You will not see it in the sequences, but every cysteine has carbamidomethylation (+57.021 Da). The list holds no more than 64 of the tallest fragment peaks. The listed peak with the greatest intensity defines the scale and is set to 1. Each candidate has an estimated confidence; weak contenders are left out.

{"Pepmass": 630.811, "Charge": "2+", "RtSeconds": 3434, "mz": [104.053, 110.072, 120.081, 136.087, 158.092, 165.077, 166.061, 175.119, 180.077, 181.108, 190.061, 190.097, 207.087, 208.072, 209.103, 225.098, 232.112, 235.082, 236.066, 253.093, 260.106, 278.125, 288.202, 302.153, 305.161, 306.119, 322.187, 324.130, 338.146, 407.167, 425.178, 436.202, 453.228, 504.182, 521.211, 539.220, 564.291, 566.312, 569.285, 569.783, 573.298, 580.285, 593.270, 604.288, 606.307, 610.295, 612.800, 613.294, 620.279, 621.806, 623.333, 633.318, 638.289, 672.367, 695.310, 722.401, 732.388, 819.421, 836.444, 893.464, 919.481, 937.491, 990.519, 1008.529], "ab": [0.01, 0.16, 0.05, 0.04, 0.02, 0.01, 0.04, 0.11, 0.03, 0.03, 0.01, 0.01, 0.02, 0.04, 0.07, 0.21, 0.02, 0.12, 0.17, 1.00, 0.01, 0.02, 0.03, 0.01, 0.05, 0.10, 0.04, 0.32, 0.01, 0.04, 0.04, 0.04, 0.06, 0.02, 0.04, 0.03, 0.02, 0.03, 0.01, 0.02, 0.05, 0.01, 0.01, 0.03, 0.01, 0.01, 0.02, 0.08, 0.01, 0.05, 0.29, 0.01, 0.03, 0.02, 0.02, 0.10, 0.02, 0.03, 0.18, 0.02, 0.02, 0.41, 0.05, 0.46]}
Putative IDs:
- DHATNVGIMFR: high
PTMs: none | Chemical formula: C54H85N17O16S | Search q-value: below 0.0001 | Protein's organism: Dicentrarchus labrax | Measured neutral mass: 1259.607 Da | Residues whose order the peaks leave open: none
Labelled peaks:
* 104.053 = Imm-M
* 110.072 = Imm-H
* 120.081 = Imm-F
* 158.092 = y1-NH3
* 175.119 = y1
* 181.108 = internal HA-CO
* 209.103 = internal HA
* 225.098 = a2
* 235.082 = b2-H2O
* 253.093 = b2
* 302.153 = internal GIM
* 305.161 = y2-NH3
* 306.119 = b3-H2O
* 322.187 = y2
* 324.130 = b3
* 407.167 = b4-H2O
* 425.178 = b4
* 436.202 = y3-NH3
* 453.228 = y3
* 521.211 = b5-H2O
* 539.220 = b5
* 564.291 = y10-H2O^2
* 566.312 = y4
* 573.298 = y10^2
* 606.307 = y5-NH3
* 610.295 = a6
* 620.279 = b6-H2O
* 621.806 = p-H2O^2
* 623.333 = y5
* 638.289 = b6
* 695.310 = b7
* 722.401 = y6
* 819.421 = y7-NH3
* 836.444 = y7
* 919.481 = y8-H2O
* 937.491 = y8
* 990.519 = y9-H2O
* 1008.529 = y9

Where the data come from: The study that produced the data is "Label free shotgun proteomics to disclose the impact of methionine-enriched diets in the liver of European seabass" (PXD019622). Sample origin: Dicentrarchus labrax. Experimental condition: material: liver; time: 85 days of feeding. For digestion, trypsin was used. Which instrument? Q Exactive.